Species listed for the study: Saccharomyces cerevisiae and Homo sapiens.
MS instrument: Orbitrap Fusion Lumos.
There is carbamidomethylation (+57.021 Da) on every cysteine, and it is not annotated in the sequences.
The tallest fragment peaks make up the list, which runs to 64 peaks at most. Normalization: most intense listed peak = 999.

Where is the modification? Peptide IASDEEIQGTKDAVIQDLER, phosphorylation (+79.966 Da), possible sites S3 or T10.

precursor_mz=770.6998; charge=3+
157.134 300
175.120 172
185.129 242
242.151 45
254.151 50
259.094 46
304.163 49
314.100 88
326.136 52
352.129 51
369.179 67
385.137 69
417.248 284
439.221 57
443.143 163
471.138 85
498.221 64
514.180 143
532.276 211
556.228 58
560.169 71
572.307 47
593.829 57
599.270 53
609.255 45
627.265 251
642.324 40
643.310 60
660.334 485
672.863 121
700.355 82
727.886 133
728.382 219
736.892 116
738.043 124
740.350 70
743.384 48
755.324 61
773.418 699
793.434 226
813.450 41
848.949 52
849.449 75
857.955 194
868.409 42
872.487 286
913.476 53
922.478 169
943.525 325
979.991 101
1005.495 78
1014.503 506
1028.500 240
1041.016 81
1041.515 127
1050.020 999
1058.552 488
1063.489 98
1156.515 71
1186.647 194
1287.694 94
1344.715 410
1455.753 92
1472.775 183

The site is S3, and the peptide is written IAS[+79.9663]DEEIQGTKDAVIQDLER. What is seen for y14 2+ at 793.434, y15 2+ at 857.955 and y12 at 1344.715 fits S3 and does not fit T10.

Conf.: secure, 99%
Fragment matches:
y1	175.12
y2	304.16
y3	417.25
y4	532.28
y5	660.33
y6	773.42
y7	872.49
y8	943.53
y9	1058.55
y10	1186.65
y10 2+	593.83
y11	1287.69
y12	1344.72
y12 2+	672.86
y13	1472.78
y13 2+	736.89
y14 2+	793.43
y15 2+	857.96
y16 2+	922.48
y17 2+	979.99
y18 2+	1063.49
b2	185.13
b3	352.13
y5-H2O	642.32
y5-NH3	643.31
y13-NH3	1455.75
y13-H2O 2+	727.89
y13-NH3 2+	728.38
y15-H2O 2+	848.95
y15-NH3 2+	849.45
y16-H2O 2+	913.48
y18-H3PO4 2+	1014.50
y19-H3PO4 2+	1050.02
b3-H3PO4	254.15
b4-H3PO4	369.18
b5-H3PO4	498.22
b6-H3PO4	627.27
b7-H3PO4	740.35
b8-H3PO4	868.41
a2	157.13
precursor-H3PO4 3+	738.04
int(IQ)	242.15
int(EE)	259.09